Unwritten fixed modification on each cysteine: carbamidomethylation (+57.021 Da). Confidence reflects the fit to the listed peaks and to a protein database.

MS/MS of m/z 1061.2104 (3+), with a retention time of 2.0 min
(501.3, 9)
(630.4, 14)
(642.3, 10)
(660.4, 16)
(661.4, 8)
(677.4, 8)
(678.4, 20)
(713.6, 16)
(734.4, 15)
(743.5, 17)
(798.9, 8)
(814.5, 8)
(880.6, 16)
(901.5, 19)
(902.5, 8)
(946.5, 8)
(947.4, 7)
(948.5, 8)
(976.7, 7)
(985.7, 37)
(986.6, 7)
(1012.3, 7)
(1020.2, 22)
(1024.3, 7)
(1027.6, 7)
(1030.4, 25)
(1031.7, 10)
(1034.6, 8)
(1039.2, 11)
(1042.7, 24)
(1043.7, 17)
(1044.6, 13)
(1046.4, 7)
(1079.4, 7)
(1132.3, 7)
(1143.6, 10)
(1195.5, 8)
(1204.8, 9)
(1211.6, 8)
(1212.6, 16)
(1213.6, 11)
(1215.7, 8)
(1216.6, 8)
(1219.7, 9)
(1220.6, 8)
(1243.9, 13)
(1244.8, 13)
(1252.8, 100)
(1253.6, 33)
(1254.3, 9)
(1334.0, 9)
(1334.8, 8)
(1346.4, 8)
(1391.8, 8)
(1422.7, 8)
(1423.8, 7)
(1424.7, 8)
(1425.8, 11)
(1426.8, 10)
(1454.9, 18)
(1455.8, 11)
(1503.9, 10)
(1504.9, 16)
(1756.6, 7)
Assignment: SLTVNYPPGPWPLYGNPNALESALENIVR
How sure: high, 90%
Runners-up: n/a
Formula: C146H221N37O43
Theoretical neutral mass: 3180.6244 Da
Intensity explained: 53%
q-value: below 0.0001
Observed mass: 3180.609 Da
Peak labels:
501.3 y(4)
630.4 y(5)
660.4 b(6)-H2O
678.4 b(6)
713.6 y(13)^2
743.5 y(6)
798.9 y(15)^2
814.5 y(7)
880.6 y(16)^2
901.5 y(8)
902.5 y(8) M+1
976.7 y(18)-H2O^2
985.7 y(18)^2
1020.2 b(19)^2
1030.4 y(9)
1132.3 b(21)-H2O^2
1143.6 y(10)
1212.6 b(11)
1213.6 b(11) M+1
1252.8 y(23)^2
1334.0 y(24)^2
1422.7 b(13)
1423.8 b(13) M+1
1425.8 y(13)
1426.8 y(13) M+1
1454.9 b(27)^2

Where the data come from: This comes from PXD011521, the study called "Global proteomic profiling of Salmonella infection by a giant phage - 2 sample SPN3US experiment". Enzymatic digestion was performed using trypsin. Instrument: LTQ Orbitrap Velos. The fragment scans are low resolution (about ±0.5 m/z).